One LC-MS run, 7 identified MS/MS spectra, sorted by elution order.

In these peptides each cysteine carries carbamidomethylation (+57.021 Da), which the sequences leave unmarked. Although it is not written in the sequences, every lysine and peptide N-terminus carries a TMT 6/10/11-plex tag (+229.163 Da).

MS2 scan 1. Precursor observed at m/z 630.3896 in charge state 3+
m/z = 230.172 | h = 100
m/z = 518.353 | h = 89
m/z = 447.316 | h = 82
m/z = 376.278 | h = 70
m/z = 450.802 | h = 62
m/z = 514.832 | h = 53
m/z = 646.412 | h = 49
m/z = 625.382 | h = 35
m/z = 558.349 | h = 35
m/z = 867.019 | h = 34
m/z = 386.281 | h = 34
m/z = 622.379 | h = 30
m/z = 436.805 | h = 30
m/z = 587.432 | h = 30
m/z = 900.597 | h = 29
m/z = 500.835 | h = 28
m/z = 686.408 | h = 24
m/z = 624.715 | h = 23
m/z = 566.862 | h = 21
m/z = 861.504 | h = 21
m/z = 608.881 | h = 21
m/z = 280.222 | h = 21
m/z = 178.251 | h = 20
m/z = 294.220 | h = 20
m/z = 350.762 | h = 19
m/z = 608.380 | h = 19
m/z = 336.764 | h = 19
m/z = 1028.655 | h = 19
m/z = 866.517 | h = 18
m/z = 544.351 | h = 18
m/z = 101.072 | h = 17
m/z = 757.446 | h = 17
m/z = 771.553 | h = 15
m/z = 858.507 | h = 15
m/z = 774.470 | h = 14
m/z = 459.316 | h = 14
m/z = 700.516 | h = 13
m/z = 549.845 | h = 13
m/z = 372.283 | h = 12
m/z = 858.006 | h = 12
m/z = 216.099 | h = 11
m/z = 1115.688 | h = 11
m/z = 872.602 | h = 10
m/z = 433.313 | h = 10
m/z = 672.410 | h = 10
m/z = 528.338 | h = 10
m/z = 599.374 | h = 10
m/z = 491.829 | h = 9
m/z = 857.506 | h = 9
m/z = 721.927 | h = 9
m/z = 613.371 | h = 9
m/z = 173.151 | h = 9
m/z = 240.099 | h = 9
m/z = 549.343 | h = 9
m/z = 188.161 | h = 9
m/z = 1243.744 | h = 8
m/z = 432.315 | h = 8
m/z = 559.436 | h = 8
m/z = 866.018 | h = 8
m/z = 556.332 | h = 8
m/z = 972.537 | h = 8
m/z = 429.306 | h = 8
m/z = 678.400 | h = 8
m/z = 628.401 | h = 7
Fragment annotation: {"376.278": "y(1)", "447.316": "y(2)", "518.353": "y(3)", "646.412": "y(4)", "774.470": "y(5)", "861.504": "y(6)", "587.432": "b(1)", "294.220": "b(1)++", "700.516": "b(2)", "350.762": "b(2)++", "771.553": "b(3)", "386.281": "b(3)++", "900.597": "b(4)", "450.802": "b(4)++", "1028.655": "b(5)", "514.832": "b(5)++", "1115.688": "b(6)", "558.349": "b(6)++", "1243.744": "b(7)", "622.379": "b(7)++", "686.408": "b(8)++", "721.927": "b(9)++", "757.446": "b(10)++", "429.306": "y(2)-H2O", "628.401": "y(4)-H2O", "972.537": "y(7)-NH3", "549.343": "b(6)-H2O++", "613.371": "b(7)-H2O++", "559.436": "a(1)", "872.602": "a(4)", "624.715": "precursor-NH3+++", "216.099": "internal-QS", "101.072": "imm Q", "230.172": "cleaved tag"}
Peptide candidates:
1) KLAEQSQQAAK | 99%
Elemental formula: C74[13C]12H148N19[15N]3O24; Backbone bonds with an ion: 10 of 10; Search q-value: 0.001; Source protein: Methyl-accepting chemotaxis sensory transducer (Dhaf_3774, B8FRN0)

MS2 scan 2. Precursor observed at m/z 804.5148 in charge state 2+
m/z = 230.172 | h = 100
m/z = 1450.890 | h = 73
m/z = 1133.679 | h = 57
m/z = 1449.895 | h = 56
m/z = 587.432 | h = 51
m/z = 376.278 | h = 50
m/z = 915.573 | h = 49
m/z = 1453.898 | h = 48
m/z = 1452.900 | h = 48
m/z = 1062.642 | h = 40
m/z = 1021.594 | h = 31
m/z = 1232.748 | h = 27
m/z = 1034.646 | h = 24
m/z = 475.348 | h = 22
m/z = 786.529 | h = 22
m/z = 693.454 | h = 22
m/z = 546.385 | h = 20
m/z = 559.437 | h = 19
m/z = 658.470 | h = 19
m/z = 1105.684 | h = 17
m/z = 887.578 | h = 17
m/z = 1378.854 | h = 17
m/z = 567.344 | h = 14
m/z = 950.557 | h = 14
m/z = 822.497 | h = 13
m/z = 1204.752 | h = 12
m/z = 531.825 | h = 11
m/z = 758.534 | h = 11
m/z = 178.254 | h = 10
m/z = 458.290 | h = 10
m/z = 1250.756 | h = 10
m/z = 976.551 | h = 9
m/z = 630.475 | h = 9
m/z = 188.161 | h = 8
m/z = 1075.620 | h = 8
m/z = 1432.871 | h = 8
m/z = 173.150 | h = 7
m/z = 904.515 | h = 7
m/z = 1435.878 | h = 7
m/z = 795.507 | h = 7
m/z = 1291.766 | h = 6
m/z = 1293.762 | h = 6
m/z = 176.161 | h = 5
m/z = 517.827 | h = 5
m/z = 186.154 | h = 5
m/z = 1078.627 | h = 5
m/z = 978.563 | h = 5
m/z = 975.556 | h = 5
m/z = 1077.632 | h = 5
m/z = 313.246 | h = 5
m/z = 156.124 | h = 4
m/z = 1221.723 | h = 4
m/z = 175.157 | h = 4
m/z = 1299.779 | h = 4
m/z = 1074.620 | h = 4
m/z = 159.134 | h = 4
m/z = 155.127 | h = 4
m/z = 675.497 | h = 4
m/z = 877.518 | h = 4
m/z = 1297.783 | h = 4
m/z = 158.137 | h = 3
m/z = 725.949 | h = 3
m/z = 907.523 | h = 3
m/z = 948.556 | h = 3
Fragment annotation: {"376.278": "y(1)", "475.348": "y(2)", "546.385": "y(3)", "693.454": "y(4)", "822.497": "y(5)", "950.557": "y(6)", "1021.594": "y(7)", "587.432": "b(1)", "658.470": "b(2)", "786.529": "b(3)", "915.573": "b(4)", "458.290": "b(4)++", "1062.642": "b(5)", "531.825": "b(5)++", "1133.679": "b(6)", "567.344": "b(6)++", "1232.748": "b(7)", "559.437": "a(1)", "630.475": "a(2)", "758.534": "a(3)", "887.578": "a(4)", "1034.646": "a(5)", "1105.684": "a(6)", "1204.752": "a(7)", "795.507": "precursor-H2O++", "230.172": "cleaved tag"}
Peptide candidates:
1) KAQEFAVK | 99%
Elemental formula: C66[13C]12H129N14[15N]3O18; Backbone bonds with an ion: 7 of 7; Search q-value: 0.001; Source protein: Anaerobic ribonucleoside-triphosphate reductase (Dhaf_0351, B8G1P5)

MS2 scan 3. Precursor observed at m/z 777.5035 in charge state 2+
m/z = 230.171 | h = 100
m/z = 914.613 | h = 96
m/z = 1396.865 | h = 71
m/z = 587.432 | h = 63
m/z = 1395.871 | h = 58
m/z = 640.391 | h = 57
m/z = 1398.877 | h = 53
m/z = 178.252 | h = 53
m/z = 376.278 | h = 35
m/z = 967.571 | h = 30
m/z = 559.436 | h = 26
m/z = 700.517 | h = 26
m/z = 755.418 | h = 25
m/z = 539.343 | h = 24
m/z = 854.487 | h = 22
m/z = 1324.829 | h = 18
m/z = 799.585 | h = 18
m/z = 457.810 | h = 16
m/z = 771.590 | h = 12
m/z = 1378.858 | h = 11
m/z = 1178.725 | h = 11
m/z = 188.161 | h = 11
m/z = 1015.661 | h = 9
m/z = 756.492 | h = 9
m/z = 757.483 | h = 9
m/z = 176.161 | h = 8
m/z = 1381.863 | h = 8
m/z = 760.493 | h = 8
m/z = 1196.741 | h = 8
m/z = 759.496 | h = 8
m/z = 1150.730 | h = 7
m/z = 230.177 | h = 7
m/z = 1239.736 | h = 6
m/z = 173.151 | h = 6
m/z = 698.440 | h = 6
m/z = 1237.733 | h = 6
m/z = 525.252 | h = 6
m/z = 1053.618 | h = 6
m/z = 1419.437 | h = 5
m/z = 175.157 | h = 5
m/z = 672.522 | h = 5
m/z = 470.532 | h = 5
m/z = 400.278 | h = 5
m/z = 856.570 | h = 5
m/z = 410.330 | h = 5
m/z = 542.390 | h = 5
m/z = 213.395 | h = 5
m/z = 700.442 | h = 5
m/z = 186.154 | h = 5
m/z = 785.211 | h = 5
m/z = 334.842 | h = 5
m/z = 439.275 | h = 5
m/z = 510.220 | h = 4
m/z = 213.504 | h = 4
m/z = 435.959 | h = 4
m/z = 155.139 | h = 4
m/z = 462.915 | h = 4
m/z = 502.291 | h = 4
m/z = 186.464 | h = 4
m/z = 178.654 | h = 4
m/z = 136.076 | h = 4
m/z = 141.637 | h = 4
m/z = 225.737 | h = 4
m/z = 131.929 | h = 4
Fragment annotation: {"376.278": "y(1)", "539.343": "y(2)", "640.391": "y(3)", "755.418": "y(4)", "854.487": "y(5)", "967.571": "y(6)", "587.432": "b(1)", "700.517": "b(2)", "799.585": "b(3)", "914.613": "b(4)", "457.810": "b(4)++", "1015.661": "b(5)", "1178.725": "b(6)", "559.436": "a(1)", "672.522": "a(2)", "771.590": "a(3)", "1150.730": "a(6)", "136.076": "imm Y", "230.171": "cleaved tag"}
Peptide candidates:
1) KIVDTYK | 99%
Elemental formula: C64[13C]12H127N12[15N]3O18; Backbone bonds with an ion: 6 of 6; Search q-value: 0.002; Source protein: site-specific DNA-methyltransferase (adenine-specific) (Dhaf_3954, B8FSH9)

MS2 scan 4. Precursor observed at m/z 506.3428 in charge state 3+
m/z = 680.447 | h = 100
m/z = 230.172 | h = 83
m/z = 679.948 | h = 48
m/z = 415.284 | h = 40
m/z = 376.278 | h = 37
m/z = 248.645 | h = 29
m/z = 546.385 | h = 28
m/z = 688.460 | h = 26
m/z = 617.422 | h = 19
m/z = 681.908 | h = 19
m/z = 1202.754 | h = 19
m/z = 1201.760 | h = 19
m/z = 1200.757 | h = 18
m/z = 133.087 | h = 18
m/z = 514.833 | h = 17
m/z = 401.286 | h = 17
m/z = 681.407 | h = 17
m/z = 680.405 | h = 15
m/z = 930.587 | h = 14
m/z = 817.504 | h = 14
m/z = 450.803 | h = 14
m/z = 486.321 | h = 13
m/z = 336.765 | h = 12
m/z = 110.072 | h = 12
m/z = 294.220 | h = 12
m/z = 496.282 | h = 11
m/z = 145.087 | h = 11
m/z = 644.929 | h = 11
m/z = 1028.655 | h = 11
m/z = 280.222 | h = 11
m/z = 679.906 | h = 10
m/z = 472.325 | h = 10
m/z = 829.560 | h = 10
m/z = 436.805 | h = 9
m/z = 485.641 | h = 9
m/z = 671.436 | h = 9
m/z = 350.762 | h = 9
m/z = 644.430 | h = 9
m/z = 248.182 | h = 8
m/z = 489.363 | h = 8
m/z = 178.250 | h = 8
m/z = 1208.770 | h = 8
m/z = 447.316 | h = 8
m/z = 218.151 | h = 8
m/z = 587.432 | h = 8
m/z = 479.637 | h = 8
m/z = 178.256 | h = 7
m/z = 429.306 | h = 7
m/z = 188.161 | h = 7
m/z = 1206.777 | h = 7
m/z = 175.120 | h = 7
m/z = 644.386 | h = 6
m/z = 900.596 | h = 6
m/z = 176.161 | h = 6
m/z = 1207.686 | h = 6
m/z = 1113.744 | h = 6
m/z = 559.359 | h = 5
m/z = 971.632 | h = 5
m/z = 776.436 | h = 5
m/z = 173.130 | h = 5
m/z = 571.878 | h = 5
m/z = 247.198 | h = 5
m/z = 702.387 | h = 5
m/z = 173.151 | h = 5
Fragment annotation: {"376.278": "y(1)", "489.363": "y(2)", "546.385": "y(3)", "617.422": "y(4)", "688.460": "y(5)", "817.504": "y(6)", "930.587": "y(7)", "587.432": "b(1)", "294.220": "b(1)++", "350.762": "b(2)++", "829.560": "b(3)", "415.284": "b(3)++", "900.596": "b(4)", "450.803": "b(4)++", "971.632": "b(5)", "486.321": "b(5)++", "1028.655": "b(6)", "514.833": "b(6)++", "671.436": "y(5)-NH3", "230.172": "cleaved tag"}
Peptide candidates:
1) KLEAAGLK | 99%
Elemental formula: C61[13C]12H128N13[15N]3O17; Backbone bonds with an ion: 7 of 7; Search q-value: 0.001

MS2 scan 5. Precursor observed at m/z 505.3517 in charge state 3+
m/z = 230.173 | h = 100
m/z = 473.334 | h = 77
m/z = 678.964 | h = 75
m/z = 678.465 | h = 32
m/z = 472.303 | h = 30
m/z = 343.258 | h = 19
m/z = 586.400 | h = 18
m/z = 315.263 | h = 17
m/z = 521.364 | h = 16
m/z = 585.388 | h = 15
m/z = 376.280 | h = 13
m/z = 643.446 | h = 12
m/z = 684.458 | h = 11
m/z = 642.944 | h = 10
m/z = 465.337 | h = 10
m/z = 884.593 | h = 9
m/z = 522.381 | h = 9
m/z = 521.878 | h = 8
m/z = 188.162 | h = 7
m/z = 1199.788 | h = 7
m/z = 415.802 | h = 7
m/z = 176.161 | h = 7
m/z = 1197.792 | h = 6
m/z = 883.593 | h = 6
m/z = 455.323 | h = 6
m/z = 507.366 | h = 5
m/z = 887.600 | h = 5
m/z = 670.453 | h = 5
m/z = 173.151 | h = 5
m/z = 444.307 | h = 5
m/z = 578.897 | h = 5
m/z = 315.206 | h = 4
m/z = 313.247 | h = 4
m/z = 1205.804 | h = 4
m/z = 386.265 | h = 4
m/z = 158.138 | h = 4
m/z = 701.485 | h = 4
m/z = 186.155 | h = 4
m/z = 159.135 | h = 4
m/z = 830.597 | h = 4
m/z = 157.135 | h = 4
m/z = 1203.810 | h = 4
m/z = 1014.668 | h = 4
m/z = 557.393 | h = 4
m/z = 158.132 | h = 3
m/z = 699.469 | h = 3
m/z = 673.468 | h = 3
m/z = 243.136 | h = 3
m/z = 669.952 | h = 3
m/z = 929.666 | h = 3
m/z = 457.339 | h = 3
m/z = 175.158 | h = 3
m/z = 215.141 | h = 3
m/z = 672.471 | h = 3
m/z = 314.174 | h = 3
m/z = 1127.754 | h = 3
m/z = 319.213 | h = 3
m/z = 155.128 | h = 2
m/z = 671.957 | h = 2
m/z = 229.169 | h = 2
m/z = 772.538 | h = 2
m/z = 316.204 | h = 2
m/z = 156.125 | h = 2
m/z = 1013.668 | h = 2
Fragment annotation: {"376.280": "y(1)", "473.334": "y(2)", "830.597": "y(3)", "415.802": "y(3)++", "929.666": "y(4)", "465.337": "y(4)++", "521.878": "y(5)++", "586.400": "y(6)++", "343.258": "b(1)", "472.303": "b(2)", "585.388": "b(3)", "684.458": "b(4)", "521.364": "b(5)++", "455.323": "y(2)-H2O", "315.263": "a(1)", "444.307": "a(2)", "557.393": "a(3)", "699.469": "internal-EIVK", "230.173": "cleaved tag", "522.381": "y(5)++ iso1"}
Peptide candidates:
1) IEIVKPK | 99%
Elemental formula: C63[13C]12H131N12[15N]3O16; Backbone bonds with an ion: 6 of 6; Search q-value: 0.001; Source protein: Type III pantothenate kinase (coaX, B8FZE5)

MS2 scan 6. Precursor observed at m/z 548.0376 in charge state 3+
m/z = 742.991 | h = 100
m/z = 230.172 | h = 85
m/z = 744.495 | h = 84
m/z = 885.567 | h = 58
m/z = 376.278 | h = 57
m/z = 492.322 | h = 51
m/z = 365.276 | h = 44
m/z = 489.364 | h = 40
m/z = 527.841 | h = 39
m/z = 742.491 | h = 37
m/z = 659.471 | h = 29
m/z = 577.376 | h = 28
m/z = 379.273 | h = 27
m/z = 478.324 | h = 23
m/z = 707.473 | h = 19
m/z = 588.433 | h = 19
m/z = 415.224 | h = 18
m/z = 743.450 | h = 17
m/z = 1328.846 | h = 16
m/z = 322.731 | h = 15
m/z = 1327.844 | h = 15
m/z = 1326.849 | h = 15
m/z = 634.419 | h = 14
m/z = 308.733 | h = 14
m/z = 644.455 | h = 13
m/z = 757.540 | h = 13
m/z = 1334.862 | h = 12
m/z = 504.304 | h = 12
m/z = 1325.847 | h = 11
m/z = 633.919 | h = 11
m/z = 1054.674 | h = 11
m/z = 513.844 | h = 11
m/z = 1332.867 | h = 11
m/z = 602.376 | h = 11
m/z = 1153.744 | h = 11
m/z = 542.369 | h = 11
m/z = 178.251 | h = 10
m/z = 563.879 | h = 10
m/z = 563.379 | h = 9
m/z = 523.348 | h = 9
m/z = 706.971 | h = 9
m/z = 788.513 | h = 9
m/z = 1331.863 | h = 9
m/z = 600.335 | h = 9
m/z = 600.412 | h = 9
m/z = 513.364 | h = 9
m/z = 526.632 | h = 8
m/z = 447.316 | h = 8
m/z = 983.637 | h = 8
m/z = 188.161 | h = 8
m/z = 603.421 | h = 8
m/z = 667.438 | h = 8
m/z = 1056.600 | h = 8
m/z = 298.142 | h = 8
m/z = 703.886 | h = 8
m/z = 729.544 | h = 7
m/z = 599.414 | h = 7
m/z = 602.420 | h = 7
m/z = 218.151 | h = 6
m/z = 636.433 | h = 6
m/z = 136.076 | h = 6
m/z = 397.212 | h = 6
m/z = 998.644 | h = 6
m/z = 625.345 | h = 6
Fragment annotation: {"376.278": "y(1)", "489.364": "y(2)", "588.433": "y(3)", "659.471": "y(4)", "788.513": "y(5)", "885.567": "y(6)", "998.644": "y(7)", "644.455": "b(2)", "322.731": "b(2)++", "757.540": "b(3)", "379.273": "b(3)++", "983.637": "b(5)", "492.322": "b(5)++", "1054.674": "b(6)", "527.841": "b(6)++", "1153.744": "b(7)", "577.376": "b(7)++", "633.919": "b(8)++", "729.544": "a(3)", "298.142": "internal-PEA", "397.212": "internal-PEAV", "230.172": "cleaved tag", "634.419": "b(8)++ iso1"}
Peptide candidates:
1) GKLPEAVLK | 99%
Elemental formula: C68[13C]12H139N14[15N]3O18; Backbone bonds with an ion: 7 of 8; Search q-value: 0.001; Source protein: Arsenite-activated ATPase ArsA (Dhaf_1189, B8G132)

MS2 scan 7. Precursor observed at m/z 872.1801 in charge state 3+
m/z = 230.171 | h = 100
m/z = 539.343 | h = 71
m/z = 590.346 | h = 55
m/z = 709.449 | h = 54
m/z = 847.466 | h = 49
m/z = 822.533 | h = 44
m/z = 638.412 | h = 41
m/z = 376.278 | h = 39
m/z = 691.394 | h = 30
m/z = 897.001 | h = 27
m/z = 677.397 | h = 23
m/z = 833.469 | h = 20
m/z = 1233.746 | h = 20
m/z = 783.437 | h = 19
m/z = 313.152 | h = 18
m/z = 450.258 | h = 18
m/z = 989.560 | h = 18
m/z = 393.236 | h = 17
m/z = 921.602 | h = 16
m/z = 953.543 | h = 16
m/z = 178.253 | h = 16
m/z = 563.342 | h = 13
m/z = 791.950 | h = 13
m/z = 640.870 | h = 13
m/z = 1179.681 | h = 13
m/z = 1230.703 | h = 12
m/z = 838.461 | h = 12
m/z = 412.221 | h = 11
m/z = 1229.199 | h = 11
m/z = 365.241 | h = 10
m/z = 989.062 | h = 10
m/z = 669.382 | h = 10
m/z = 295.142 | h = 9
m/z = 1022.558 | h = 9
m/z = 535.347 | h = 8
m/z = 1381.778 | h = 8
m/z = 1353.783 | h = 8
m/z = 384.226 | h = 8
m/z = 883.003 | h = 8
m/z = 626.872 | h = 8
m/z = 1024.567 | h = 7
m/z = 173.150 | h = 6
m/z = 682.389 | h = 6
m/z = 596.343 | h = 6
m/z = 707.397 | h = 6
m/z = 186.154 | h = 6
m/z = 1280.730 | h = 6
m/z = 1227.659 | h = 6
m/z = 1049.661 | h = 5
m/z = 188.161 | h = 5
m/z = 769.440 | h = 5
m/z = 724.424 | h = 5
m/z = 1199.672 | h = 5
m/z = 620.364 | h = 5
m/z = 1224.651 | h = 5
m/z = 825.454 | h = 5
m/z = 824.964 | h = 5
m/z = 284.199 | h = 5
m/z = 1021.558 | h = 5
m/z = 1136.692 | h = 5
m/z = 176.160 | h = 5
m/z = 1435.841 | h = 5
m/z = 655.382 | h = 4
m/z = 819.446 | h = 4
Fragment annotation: {"376.278": "y(1)", "539.343": "y(2)", "638.412": "y(3)", "709.449": "y(4)", "822.533": "y(5)", "921.602": "y(6)", "1049.661": "y(7)", "1136.692": "y(8)", "1233.746": "y(9)", "1435.841": "y(11)", "393.236": "b(1)", "450.258": "b(2)", "563.342": "b(3)", "620.364": "b(4)", "707.397": "b(5)", "1179.681": "b(7)", "590.346": "b(7)++", "1280.730": "b(8)", "640.870": "b(8)++", "1381.778": "b(9)", "691.394": "b(9)++", "783.437": "b(11)++", "847.466": "b(12)++", "897.001": "b(13)++", "953.543": "b(14)++", "989.062": "b(15)++", "682.389": "b(9)-H2O++", "838.461": "b(12)-H2O++", "365.241": "a(1)", "535.347": "a(3)", "1353.783": "a(9)", "284.199": "internal-VLA", "295.142": "internal-PSQ-H2O", "313.152": "internal-PSQ", "412.221": "internal-PSQV", "596.343": "internal-PSQVLA", "230.171": "cleaved tag", "989.560": "b(15)++ iso1"}
Peptide candidates:
1) YGLGSKDTTPSQVLAVYK | 99%
Elemental formula: C111[13C]12H199N24[15N]3O34; Backbone bonds with an ion: 16 of 17; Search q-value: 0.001; Source protein: Pyruvate:ferredoxin oxidoreductase (Dhaf_0054, B8FY18)

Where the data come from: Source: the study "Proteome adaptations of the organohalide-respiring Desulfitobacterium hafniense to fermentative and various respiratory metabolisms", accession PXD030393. Source organism: Desulfitobacterium hafniense DCB-2. Protease: trypsin. MS2 spectra: HCD, acquired on Orbitrap Fusion Lumos.